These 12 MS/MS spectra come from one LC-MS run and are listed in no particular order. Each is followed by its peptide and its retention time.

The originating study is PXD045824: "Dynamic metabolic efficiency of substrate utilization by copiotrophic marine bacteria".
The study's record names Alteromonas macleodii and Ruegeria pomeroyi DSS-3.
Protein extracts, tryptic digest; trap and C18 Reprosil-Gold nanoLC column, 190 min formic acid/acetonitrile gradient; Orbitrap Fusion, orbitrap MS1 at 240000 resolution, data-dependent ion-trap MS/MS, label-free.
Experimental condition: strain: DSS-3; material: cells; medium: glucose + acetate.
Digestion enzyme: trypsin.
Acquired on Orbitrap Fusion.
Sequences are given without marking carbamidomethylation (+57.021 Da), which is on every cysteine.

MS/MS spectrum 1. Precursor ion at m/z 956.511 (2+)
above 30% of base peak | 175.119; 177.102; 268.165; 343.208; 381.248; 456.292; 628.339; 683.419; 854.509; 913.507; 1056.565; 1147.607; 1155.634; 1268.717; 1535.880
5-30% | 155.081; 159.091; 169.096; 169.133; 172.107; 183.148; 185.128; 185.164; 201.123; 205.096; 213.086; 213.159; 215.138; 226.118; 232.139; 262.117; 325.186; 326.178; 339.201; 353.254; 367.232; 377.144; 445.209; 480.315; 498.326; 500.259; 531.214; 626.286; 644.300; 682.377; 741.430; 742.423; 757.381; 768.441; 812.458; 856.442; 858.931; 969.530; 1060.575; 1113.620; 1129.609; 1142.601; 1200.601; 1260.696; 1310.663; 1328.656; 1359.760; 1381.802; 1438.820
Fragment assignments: 175.12 y1 +R, 343.21 y3 +PA, 456.29 y4 +L, 628.34 y6 +GD, 741.43 y7 +L, 854.51 y8 +L, 969.53 y9 +D, 1056.57 y10 +S, 1155.63 y11 +V, 1268.72 y12 +L, 1381.80 y13 +L, 1438.82 y14 +G, 1535.88 y15 +P, 768.44 y15(2+), 205.10 b2 +GF, 262.12 b3 +G, 377.14 b4 +D, 531.21 b6 +PG, 644.30 b7 +L, 757.38 b8 +L, 326.18 y3-17, 626.29 b7-18, 177.10 a2, 155.08 internal PG, 169.10 internal PA, 185.16 internal LV-28, 213.09 internal DP, 213.16 internal LV, 268.17 internal PGL, 381.25 internal PGLL, 480.32 internal PGLLV
Best hit: GFGDPGLLVSDLLGDLPAR (very high, 99%)
Elution time: 144.2 minutes

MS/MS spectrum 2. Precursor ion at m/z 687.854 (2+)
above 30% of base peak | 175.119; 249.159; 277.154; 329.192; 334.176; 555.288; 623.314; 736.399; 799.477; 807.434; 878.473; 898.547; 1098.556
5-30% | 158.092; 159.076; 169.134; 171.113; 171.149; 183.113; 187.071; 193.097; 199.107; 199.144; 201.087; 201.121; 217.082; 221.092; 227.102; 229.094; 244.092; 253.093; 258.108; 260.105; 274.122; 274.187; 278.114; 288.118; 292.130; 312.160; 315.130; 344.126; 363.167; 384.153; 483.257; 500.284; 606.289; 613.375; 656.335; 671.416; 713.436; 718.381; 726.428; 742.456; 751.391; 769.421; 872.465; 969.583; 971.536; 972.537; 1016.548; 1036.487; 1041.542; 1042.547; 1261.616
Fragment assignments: 175.12 y1 +R, 623.31 y5, 736.40 y6 +L, 807.43 y7 +A, 878.47 y8 +A, 1041.54 y9 +Y, 1098.56 y10 +G, 1261.62 y11 +Y, 277.15 b2 +LY, 334.18 b3 +G, 158.09 y1-17, 606.29 y5-17, 718.38 y6-18, 249.16 a2, 171.11 internal PT-28, 193.10 internal YG-28, 199.11 internal PT, 221.09 internal YG, 292.13 internal GYA, 363.17 internal GYAA, 384.15 internal YGY, 1042.55 y9 M+1
Best hit: LYGYAALPTYSR (very high, 99%)
Elution time: 85.2 minutes

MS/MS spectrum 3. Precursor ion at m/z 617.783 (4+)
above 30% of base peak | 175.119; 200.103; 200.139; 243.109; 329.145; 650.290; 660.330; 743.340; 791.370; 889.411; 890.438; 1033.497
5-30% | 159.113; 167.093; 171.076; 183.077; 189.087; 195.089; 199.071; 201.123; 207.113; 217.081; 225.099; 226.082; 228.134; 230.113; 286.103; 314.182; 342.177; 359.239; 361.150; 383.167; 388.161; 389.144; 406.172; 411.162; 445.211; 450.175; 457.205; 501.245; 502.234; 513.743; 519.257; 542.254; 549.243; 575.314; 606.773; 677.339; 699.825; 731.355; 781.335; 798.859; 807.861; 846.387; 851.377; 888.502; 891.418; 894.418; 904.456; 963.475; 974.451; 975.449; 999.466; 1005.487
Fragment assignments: 175.12 y1 +R, 450.18 y3 +CD, 549.24 y4 +V, 677.34 y5 +K, 889.41 y7 +PD, 445.21 y7(2+), 513.74 y8(2+) +H, 542.25 y9(2+) +G, 606.77 y10(2+) +E, 650.29 y11(2+) +S, 699.83 y12(2+) +V, 743.34 y13(2+) +S, 807.86 y14(2+) +E, 851.38 y15(2+) +S, 243.11 b2 +QN, 406.17 b3 +Y, 519.26 b4 +I, 217.08 y3-17(2+), 798.86 y14-18(2+), 225.10 b2-18, 226.08 b2-17, 388.16 b3-18, 389.14 b3-17, 501.25 b4-18, 502.23 b4-17, 167.09 internal GH-28, 171.08 internal TS-18, 189.09 internal TS, 195.09 internal GH, 411.16 internal SEGH
Best hit: QNYIFTSESVSEGHPDKVCDR (very high, 99%)
Probable co-eluting peptide: AQELMGEDLAR (2+, m/z 616.80): 200.10 b2, 329.15 b3, 359.24 y3, 660.33 y6, 791.37 y7, 904.46 y8, 1033.50 y9
Elution time: 68.0 minutes

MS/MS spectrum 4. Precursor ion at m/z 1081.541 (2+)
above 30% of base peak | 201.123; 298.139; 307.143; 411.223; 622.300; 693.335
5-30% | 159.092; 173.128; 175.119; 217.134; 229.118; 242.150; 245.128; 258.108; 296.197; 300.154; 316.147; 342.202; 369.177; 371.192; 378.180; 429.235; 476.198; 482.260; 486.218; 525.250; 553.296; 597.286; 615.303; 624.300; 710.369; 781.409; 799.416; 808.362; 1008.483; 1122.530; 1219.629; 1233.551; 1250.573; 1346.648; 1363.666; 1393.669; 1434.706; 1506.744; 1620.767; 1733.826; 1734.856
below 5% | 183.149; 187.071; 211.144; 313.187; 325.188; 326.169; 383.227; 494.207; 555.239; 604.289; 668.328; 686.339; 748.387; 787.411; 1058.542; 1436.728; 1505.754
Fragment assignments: 307.14 y2 +CK, 378.18 y3 +A, 525.25 y4 +F, 622.30 y5 +P, 693.34 y6 +A, 808.36 y7 +D, 1008.48 y9 +SL, 1122.53 y10 +N, 1250.57 y11 +Q, 1363.67 y12 +L, 1434.71 y13 +A, 1505.75 y14 +A, 1620.77 y15 +D, 1733.83 y16 +L, 229.12 b2 +DL, 316.15 b3 +S, 429.24 b4 +I, 799.42 b8, 1233.55 y11-17, 1346.65 y12-17, 298.14 b3-18, 411.22 b4-18, 710.37 b7-18, 781.41 b8-18, 201.12 a2, 187.07 internal DA, 217.13 internal PF-28, 242.15 internal LQ, 245.13 internal PF, 258.11 internal DAA, 300.15 internal LDA, 313.19 internal ALQ, 342.20 internal ILD, 371.19 internal LDAA, 476.20 internal PFAC
Best hit: DLSILDAALQNSLDAPFACK (very high, 99%)
Elution time: 139.7 minutes

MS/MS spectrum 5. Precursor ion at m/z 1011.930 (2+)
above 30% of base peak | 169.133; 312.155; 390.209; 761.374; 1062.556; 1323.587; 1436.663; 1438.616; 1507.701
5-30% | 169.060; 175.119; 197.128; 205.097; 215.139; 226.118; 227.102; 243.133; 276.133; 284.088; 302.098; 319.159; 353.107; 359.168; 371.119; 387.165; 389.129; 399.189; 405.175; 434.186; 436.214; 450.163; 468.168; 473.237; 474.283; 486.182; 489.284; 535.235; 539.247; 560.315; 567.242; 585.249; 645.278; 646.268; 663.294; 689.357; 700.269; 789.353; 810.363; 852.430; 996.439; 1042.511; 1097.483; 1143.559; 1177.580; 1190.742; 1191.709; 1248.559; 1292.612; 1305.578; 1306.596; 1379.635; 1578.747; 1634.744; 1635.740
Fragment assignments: 319.16 y3 +KDG, 434.19 y4 +D, 535.24 y5 +T, 663.29 y6 +Q, 810.36 y7 +F, 996.44 y8 +W, 1097.48 y9 +T, 1323.59 y11 +PE, 1438.62 y12 +D, 1634.74 y14 +PV, 302.10 b3 +EGD, 389.13 b4 +S, 486.18 b5 +P, 585.25 b6 +V, 700.27 b7 +D, 645.28 y6-18, 646.27 y6-17, 1305.58 y11-18, 169.06 b2-18, 284.09 b3-18, 371.12 b4-18, 468.17 b5-18, 567.24 b6-18, 312.16 internal PVD, 399.19 internal DSPV, 473.24 internal QTDK, 789.35 internal PETWFQ, 1635.74 y14 M+1
Best hit: EGDSPVDPETWFQTDKDG (very high, 99%)
Elution time: 108.1 minutes

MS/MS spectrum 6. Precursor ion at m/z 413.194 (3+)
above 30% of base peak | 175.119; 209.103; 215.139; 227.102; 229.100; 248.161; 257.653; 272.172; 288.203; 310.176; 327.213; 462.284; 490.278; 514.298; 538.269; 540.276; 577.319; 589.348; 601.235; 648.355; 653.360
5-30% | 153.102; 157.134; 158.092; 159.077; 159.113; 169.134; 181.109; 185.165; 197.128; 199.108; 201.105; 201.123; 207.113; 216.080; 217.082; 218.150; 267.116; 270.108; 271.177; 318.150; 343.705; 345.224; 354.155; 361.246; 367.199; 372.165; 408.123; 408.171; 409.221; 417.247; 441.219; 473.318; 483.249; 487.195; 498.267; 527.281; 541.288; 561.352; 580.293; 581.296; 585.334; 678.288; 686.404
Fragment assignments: 310.18 y2 +YK, 441.22 y3 +M, 538.27 y4 +P, 209.10 b2 +HA, 372.17 b3 +Y, 487.20 b4 +D, 601.24 b5 +N, 354.16 b3-18, 181.11 a2
Best hit: HAYDNVPMYK (very high, 99%)
Probable co-eluting peptide: KGAPEGLAPEIR (3+, m/z 413.23): 175.12 y1, 288.20 y2, 417.25 y3, 514.30 y4, 540.28 b6, 585.33 y5, 653.36 b7
Elution time: 54.4 minutes

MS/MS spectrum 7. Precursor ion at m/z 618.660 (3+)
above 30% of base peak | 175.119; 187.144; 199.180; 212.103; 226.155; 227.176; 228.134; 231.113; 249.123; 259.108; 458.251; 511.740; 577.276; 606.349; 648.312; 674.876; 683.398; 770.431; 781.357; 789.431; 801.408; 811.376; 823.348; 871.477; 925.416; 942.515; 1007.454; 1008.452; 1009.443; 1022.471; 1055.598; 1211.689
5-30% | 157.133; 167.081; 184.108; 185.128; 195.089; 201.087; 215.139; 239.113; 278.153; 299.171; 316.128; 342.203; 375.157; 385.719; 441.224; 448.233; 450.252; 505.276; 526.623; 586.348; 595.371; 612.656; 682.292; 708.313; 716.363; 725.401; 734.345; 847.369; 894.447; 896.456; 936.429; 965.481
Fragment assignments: 175.12 y1 +R, 458.25 y3 +PW, 586.35 y4 +K, 683.40 y5 +P, 342.20 y5(2+), 770.43 y6 +S, 385.72 y6(2+), 871.48 y7 +T, 942.52 y8 +A, 1055.60 y9 +L, 1211.69 y11 +GV, 606.35 y11(2+), 674.88 y12(2+) +H, 725.40 y13(2+) +T, 789.43 y15(2+) +GA, 526.62 y15(3+), 441.22 y3-17, 259.11 b2-18, 316.13 b3-18, 682.29 b7-18, 781.36 b8-18, 894.45 b9-18, 965.48 b10-18, 249.12 a2, 612.66 p-18(3+), 157.13 internal LA-28, 185.13 internal LA, 195.09 internal HG, 226.16 internal PK, 239.11 internal TH
Best hit: EFGATHGVLATSPKPWR (very high, 99%)
Probable co-eluting peptide: TIPNYAEMAAR (2+, m/z 618.80): 215.14 b2, 448.23 y4, 577.28 y5, 648.31 y6, 811.38 y7, 925.42 y8, 1022.47 y9
Elution time: 72.3 minutes

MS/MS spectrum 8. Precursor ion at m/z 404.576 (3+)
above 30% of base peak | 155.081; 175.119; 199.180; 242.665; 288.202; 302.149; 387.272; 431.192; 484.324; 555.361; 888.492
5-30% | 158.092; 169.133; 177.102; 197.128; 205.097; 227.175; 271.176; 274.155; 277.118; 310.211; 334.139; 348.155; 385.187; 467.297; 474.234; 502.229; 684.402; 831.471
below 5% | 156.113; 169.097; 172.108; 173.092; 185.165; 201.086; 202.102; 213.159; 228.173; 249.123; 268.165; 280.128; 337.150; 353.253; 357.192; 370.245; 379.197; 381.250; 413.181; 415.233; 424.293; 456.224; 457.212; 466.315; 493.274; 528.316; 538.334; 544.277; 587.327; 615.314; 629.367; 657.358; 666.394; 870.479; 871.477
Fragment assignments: 175.12 y1 +R, 288.20 y2 +L, 387.27 y3 +V, 484.32 y4 +P, 242.67 y4(2+), 555.36 y5 +A, 684.40 y6 +E, 831.47 y7 +F, 888.49 y8 +G, 493.27 y9(2+) +P, 227.18 b2 +LI, 381.25 b4 +PG, 528.32 b5 +F, 657.36 b6 +E, 158.09 y1-17, 271.18 y2-17, 370.25 y3-17, 466.32 y4-18, 467.30 y4-17, 538.33 y5-17, 666.39 y6-18, 870.48 y8-18, 199.18 a2, 353.25 a4, 629.37 a6, 155.08 internal PG, 169.10 internal AP, 169.13 internal PV-28, 173.09 internal EA-28, 177.10 internal GF-28, 185.17 internal VL-28, 197.13 internal PV, 201.09 internal EA, 205.10 internal GF, 213.16 internal VL, 249.12 internal FE-28, 268.17 internal IPG, 277.12 internal FE, 302.15 internal PGF, 310.21 internal PVL, 334.14 internal GFE, 348.16 internal FEA, 415.23 internal IPGF, 431.19 internal PGFE, 502.23 internal PGFEA
Best hit: LIPGFEAPVLR (very high, 99%)
Elution time: 101.3 minutes

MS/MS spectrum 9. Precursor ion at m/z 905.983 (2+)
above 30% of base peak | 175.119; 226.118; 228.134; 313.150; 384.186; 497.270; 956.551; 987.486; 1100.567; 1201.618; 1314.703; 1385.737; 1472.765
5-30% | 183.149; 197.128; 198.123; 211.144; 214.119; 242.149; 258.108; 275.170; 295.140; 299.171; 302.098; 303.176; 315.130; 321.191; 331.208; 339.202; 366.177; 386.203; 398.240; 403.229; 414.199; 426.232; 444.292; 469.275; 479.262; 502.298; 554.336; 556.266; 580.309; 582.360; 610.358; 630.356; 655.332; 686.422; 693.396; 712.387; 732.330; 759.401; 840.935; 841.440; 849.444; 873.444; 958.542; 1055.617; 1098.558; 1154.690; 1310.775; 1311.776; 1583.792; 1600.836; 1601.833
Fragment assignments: 175.12 y1 +R, 331.21 y3 +GV, 444.29 y4 +L, 630.36 y6 +GE, 759.40 y7 +E, 873.44 y8 +N, 987.49 y9 +N, 1100.57 y10 +L, 1201.62 y11 +T, 1314.70 y12 +L, 1385.74 y13 +A, 1472.77 y14 +S, 1600.84 y15 +Q, 849.44 y16(2+) +P, 211.14 b2 +LP, 339.20 b3 +Q, 426.23 b4 +S, 497.27 b5 +A, 610.36 b6 +L, 1583.79 y15-17, 840.94 y16-17(2+), 321.19 b3-18, 479.26 b5-18, 693.40 b7-18, 183.15 a2, 398.24 a4, 469.28 a5, 582.36 a6, 198.12 internal PQ-28, 226.12 internal PQ, 228.13 internal LN, 295.14 internal PQS-18, 313.15 internal PQS, 384.19 internal PQSA, 841.44 y16-17(2+) M+1, 1601.83 y15 M+1
Best hit: LPQSALTLNNEGELGVR (very high, 99%)
Probable co-eluting peptide: AAVQEGVVVGGGVALVQAGK (2+, m/z 905.01): 242.15 b3, 275.17 y3, 403.23 y4, 502.30 y5, 686.42 y7, 956.55 y11, 1055.62 y12, 1154.69 y13, 1310.78 y15
Elution time: 89.1 minutes

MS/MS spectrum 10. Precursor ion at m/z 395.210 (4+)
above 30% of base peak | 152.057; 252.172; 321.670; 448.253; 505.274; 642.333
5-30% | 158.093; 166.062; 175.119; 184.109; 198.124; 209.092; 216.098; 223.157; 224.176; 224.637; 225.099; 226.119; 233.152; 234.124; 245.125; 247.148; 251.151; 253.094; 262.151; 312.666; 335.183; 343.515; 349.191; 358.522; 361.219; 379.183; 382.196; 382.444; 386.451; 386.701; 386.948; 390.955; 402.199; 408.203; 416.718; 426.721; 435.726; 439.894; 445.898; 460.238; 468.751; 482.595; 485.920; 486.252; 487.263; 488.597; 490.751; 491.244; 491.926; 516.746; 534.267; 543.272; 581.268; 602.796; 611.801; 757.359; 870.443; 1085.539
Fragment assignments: 175.12 y1 +R, 262.15 y2 +S, 361.22 y3 +V, 448.25 y4 +S, 505.27 y5 +G, 642.33 y6 +H, 321.67 y6(2+), 757.36 y7 +D, 379.18 y7(2+), 870.44 y8 +L, 435.73 y8(2+), 1085.54 y10 +SQ, 543.27 y10(2+), 611.80 y11(2+) +H, 408.20 y11(3+), 445.90 y12(3+) +L, 488.60 y13(3+) +K, 247.15 b4(2+), 468.75 b8(2+), 358.52 b9(3+) +H, 158.09 y1-17, 245.13 y2-17, 487.26 y5-18, 312.67 y6-18(2+), 426.72 y8-18(2+), 490.75 y9-18(2+), 491.24 y9-17(2+), 534.27 y10-18(2+), 602.80 y11-18(2+), 226.12 b2-17, 460.24 b8-17(2+), 390.96 p-17(4+), 216.10 internal SQ, 223.16 internal LH-28, 225.10 internal HS, 251.15 internal LH, 253.09 internal DH
Best hit: NKLHSQLDHGSVSR (very high, 99%)
Elution time: 32.7 minutes

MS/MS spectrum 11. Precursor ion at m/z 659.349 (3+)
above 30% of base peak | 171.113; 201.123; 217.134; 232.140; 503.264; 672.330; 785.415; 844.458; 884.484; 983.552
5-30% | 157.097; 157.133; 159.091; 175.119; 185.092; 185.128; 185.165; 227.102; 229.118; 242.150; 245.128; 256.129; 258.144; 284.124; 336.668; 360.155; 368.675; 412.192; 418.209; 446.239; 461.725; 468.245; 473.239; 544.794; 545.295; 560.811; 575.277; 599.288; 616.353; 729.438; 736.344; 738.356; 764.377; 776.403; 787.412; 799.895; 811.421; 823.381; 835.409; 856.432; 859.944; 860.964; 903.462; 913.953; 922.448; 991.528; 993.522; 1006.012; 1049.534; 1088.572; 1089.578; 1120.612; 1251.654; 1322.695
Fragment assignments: 175.12 y1 +R, 232.14 y2 +G, 446.24 y4 +VD, 575.28 y5 +E, 672.33 y6 +P, 336.67 y6(2+), 785.42 y7 +L, 884.48 y8 +V, 983.55 y9 +V, 1120.61 y10 +H, 560.81 y10(2+), 1251.65 y11 +M, 1322.70 y12 +A, 811.42 y15(2+) +ADL, 859.94 y16(2+) +P, 903.46 y17(2+) +S, 171.11 b2 +GL, 258.14 b3 +S, 157.10 internal SP-28, 157.13 internal LA-28, 185.09 internal SP, 185.13 internal LA, 201.12 internal LS, 227.10 internal PE, 256.13 internal SPA, 284.12 internal PAD, 468.25 internal PADLA, 599.29 internal PADLAM
Best hit: GLSPADLAMHVVLPEVDGR (very high, 99%)
Probable co-eluting peptide: DIPFDLLPAGMK (2+, m/z 658.85): 229.12 b2, 473.24 b4, 503.26 y5, 844.46 y8, 991.53 y9
Elution time: 121.7 minutes

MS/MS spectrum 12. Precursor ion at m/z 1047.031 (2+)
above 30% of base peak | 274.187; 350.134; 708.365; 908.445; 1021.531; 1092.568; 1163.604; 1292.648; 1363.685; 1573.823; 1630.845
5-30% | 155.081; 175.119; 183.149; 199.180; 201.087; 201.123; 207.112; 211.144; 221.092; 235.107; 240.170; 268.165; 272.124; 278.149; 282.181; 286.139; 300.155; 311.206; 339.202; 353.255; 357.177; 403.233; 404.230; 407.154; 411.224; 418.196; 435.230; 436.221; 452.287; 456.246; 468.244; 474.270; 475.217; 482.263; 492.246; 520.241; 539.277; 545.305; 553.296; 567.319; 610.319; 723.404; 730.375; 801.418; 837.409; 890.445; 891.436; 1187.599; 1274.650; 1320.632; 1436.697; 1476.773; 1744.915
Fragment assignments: 175.12 y1 +R, 274.19 y2 +V, 403.23 y3 +E, 474.27 y4 +A, 545.31 y5 +A, 708.37 y6 +Y, 837.41 y7 +E, 908.45 y8 +A, 1021.53 y9 +I, 1092.57 y10 +A, 1163.60 y11 +A, 1292.65 y12 +E, 1363.69 y13 +A, 1476.77 y14 +L, 1573.82 y15 +P, 1630.85 y16 +G, 235.11 b2 +YA, 350.13 b3 +D, 520.24 b5 +LG, 730.38 b7 +PL, 801.42 b8 +A, 890.45 y8-18, 207.11 a2, 492.25 a5, 155.08 internal GP, 183.15 internal PL-28, 201.09 internal AE, 211.14 internal PL, 268.17 internal LGP, 272.12 internal AEA, 282.18 internal PLA, 286.14 internal DLG, 300.16 internal ADL, 339.20 internal GPLA, 357.18 internal ADLG, 411.22 internal PLAE, 482.26 internal PLAEA, 553.30 internal PLAEAA
Best hit: YADLGPLAEAAIAEYAAEVR (very high, 99%)
Elution time: 137.4 minutes